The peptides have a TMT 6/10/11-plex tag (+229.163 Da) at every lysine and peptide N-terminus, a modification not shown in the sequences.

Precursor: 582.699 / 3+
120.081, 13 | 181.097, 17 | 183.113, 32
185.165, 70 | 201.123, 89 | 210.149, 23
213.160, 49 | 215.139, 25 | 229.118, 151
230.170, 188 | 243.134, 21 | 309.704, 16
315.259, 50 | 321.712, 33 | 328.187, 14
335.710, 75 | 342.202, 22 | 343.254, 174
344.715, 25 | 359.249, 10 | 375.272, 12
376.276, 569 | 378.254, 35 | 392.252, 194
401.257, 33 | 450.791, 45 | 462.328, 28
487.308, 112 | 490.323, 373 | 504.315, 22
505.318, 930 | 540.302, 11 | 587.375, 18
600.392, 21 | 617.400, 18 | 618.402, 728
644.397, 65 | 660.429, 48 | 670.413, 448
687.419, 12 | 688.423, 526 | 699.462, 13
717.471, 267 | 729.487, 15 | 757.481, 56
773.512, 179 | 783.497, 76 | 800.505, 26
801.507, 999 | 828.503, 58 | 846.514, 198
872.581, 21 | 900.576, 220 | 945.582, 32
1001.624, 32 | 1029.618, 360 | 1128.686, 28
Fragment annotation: 120.081 is imm. F; 185.165 is internal LV-CO; 201.123 is internal VE-CO; 213.160 is internal LV; 215.139 is internal TL; 229.118 is internal VE; 230.170 is intact tag; 243.134 is internal LE; 309.704 is y3++; 315.259 is a1; 328.187 is internal VEV; 342.202 is internal LVE; 343.254 is b1; 359.249 is y1-NH3; 376.276 is y1; 462.328 is a2; 487.308 is y2-H2O; 490.323 is b2; 505.318 is y2; 540.302 is internal PTLVE; 587.375 is b3; 600.392 is y3-H2O; 618.402 is y3; 660.429 is a4; 670.413 is b4-H2O; 688.423 is b4; 699.462 is y4-H2O; 717.471 is y4; 773.512 is a5; 783.497 is b5-H2O; 801.507 is b5; 828.503 is y5-H2O; 846.514 is y5; 872.581 is a6; 900.576 is b6; 945.582 is y6; 1001.624 is a7; 1029.618 is b7; 1128.686 is b8
Peptide call: IFPTLVEVLEK - 0.99
Chemical formula: C78[13C]8H142N14[15N]2O21; Monoisotopic mass: 1745.0745 Da; Backbone bonds with an ion: 10 of 10; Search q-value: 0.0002; Order not fixed by the main ion series: none

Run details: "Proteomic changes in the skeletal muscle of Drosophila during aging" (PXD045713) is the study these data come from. The sample was obtained from Drosophila melanogaster. Conditions of this sample: run type: fraction series; strain: w1118; material: thorax (skeletal muscle), male; mixed conditions: age 1 week and 8 weeks; fraction: 14. The digesting enzyme was trypsin. These are HCD spectra acquired on Orbitrap Fusion.